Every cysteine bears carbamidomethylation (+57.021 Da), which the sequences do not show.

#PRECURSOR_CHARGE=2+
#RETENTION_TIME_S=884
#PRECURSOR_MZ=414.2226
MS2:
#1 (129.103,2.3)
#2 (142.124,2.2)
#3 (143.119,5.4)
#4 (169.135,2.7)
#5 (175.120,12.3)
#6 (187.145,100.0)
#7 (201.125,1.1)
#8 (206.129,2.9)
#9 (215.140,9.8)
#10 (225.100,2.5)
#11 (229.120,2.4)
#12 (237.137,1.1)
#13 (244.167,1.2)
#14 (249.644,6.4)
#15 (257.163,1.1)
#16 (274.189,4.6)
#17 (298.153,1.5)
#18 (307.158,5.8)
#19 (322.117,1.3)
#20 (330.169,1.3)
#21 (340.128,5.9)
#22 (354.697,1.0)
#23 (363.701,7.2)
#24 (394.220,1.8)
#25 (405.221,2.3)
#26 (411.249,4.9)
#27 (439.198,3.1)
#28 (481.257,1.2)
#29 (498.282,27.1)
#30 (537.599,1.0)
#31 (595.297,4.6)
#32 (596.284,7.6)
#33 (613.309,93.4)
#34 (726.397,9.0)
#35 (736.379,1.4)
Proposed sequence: TLDSHVR
Estimated confidence: 99%
Alternative assignments: none
Chemical formula: C34H58N12O12
Calculated mass: 826.4297 Da
Matched intensity: 94%
Bonds covered: 6 of 6
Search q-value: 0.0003
Termini: one end was not made by the enzyme
Stretches of unproven order: none
What each peak is:
ion	m/z
y1	175.120
y2	274.189
y3	411.249
y4	498.282
y4++	249.644
y5	613.309
y5++	307.158
y6	726.397
y6++	363.701
b2	215.140
b3	330.169
y2-NH3	257.163
y3-NH3	394.220
y4-NH3	481.257
y5-H2O	595.297
y5-NH3	596.284
y5-H2O++	298.153
y6-H2O++	354.697
a2	187.145
prec-H2O++	405.221
int LD-CO	201.125
int SH	225.100
int LD	229.120
int HV	237.137
int DSH-H2O	322.117
int DSH	340.128
int DSHV	439.198

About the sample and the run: Proteolysis: trypsin. Which instrument and fragmentation? Orbitrap Exploris 480 and HCD.